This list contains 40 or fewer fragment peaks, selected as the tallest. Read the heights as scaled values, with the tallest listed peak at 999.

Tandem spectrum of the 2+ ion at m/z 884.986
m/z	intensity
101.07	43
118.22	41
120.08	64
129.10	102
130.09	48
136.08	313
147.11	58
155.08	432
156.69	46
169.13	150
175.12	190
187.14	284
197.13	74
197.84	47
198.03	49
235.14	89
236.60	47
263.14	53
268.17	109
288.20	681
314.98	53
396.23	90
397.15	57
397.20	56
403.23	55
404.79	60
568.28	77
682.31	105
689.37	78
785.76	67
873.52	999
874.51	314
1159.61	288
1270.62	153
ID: TIPGLQGNDPFLLDLR
Reliability: highly likely
Molecular formula: C80H129N21O24; Theoretical neutral mass: 1767.9519 Da; Bond coverage: 5 of 15; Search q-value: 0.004; Neutral mass: 1767.957 Da
Matched peaks:
* 101.07 = imm(Q)
* 120.08 = imm(F)
* 155.08 = internal PG
* 175.12 = y1
* 187.14 = a2
* 197.13 = b2-H2O
* 268.17 = internal IPG
* 288.20 = y2
* 396.23 = internal PGLQ
* 403.23 = y3
* 873.52 = y7
* 1159.61 = y10

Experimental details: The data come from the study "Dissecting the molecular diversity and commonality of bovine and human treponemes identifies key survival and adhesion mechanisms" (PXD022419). Recorded for this sample: organism: Treponema pedis; material: cell pellet. Digest: trypsin. Acquired on Q Exactive.